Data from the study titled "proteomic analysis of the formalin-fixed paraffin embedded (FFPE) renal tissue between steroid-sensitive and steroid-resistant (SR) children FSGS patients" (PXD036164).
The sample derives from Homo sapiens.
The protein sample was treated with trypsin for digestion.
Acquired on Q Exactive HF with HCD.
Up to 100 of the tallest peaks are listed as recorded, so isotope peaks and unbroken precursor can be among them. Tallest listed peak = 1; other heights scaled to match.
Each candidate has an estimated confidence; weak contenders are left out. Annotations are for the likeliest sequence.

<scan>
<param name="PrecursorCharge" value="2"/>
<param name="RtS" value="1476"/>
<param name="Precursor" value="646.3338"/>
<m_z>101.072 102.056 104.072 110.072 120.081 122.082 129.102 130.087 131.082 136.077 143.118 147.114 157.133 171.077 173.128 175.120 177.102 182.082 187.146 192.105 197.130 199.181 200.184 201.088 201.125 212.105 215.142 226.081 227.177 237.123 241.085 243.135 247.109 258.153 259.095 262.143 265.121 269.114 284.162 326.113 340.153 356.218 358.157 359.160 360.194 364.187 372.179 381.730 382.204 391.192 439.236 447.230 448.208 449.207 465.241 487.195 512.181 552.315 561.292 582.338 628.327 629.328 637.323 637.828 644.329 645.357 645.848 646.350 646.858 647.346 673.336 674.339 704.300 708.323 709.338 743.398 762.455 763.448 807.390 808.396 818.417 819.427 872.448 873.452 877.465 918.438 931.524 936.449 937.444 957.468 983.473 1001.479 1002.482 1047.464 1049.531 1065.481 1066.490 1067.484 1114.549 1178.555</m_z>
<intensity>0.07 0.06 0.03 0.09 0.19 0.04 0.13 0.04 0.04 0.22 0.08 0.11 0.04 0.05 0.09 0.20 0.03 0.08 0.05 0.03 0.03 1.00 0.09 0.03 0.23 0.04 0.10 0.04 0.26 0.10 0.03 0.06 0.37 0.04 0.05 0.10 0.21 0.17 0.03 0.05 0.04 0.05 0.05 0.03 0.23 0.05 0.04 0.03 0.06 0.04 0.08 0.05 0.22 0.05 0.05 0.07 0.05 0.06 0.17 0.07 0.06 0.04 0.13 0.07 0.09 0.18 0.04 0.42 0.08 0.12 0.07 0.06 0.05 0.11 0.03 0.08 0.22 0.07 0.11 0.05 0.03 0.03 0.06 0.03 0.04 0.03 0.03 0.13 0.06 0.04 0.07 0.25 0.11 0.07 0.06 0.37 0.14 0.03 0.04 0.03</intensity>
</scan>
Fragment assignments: [(147.114, "y(1) +K"), (262.143, "y(2) +D"), (391.192, "y(3) +E"), (448.208, "y(4) +G"), (561.292, "y(5) +I"), (708.323, "y(6) +M(+15.99)"), (807.390, "y(7) +V"), (936.449, "y(8) +E"), (1065.481, "y(9) +E"), (1178.555, "y(10) +I"), (227.177, "b(2) +LI"), (356.218, "b(3) +E"), (129.102, "y(1)-H2O"), (130.087, "y(1)-NH3"), (644.329, "y(6)-CH4SO"), (743.398, "y(7)-CH4SO"), (918.438, "y(8)-H2O"), (1001.479, "y(9)-CH4SO"), (1047.464, "y(9)-H2O"), (199.181, "a(2)"), (637.323, "p-H2O^2"), (372.179, "int(IEE)"), (102.056, "E immonium"), (200.184, "a(2)+i"), (449.207, "y(4)+i"), (637.828, "p-H2O^2+i"), (808.396, "y(7)+i"), (937.444, "y(8)+i"), (1002.482, "y(9)-CH4SO+i"), (1066.490, "y(9)+i"), (1067.484, "y(9)+2i")]
Likeliest peptide: LIEEVM(+15.99)IGEDK
How sure: very high, 99%
Chemical formula: C55H94N12O21S
Monoisotopic mass: 1290.6377 Da
Mass error: +11.9 ppm
From protein: T-complex protein 1 subunit beta (CCT2, P78371)
Position in protein: 348-358
Species: Homo sapiens
Measured neutral mass: 1290.653 Da